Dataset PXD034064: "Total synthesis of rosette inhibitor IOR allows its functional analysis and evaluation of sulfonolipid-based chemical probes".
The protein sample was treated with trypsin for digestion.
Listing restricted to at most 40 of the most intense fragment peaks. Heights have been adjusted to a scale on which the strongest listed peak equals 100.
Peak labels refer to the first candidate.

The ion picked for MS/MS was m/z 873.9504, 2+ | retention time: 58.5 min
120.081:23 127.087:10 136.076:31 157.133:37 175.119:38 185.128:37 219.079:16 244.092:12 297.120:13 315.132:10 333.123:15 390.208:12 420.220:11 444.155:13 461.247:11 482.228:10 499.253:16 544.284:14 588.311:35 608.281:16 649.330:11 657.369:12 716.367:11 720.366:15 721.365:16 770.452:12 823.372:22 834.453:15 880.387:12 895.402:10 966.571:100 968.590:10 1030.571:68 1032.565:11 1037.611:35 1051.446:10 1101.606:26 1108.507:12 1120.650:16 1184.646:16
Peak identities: 175.119 -> y1 | 390.208 -> y3 | 461.247 -> y4 | 608.281 -> y5 | 721.365 -> y6 | 834.453 -> y7 | 1030.571 -> y9 | 1101.606 -> y10 | 185.128 -> b2 | 499.253 -> b5 | 544.284 -> y5-CH4SO | 657.369 -> y6-CH4SO | 770.452 -> y7-CH4SO | 966.571 -> y9-CH4SO | 1037.611 -> y10-CH4SO | 1184.646 -> y11-CH4SO | 482.228 -> b5-NH3 | 157.133 -> a2 | 297.120 -> int ENA-H2O | 315.132 -> int ENA | 333.123 -> int NAM(ox)
Candidates:
1. ALENAM(ox)APVLIM(ox)ATNR - 99%
PTMs: oxidation on M6 and oxidation on M12 | Formula: C73H127N21O24S2 | Mass error: +3.3 ppm | Matched intensity: 64% | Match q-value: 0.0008 | From protein: RuvB-like helicase (PTSG_01147, F2U0Y1) | Protein positions: 333-348 | Protein's organism: Salpingoeca rosetta | Neutral mass: 1745.886 Da | Residues whose order the peaks leave open: A1-L2, E3-A5, P8-V9, T14-N15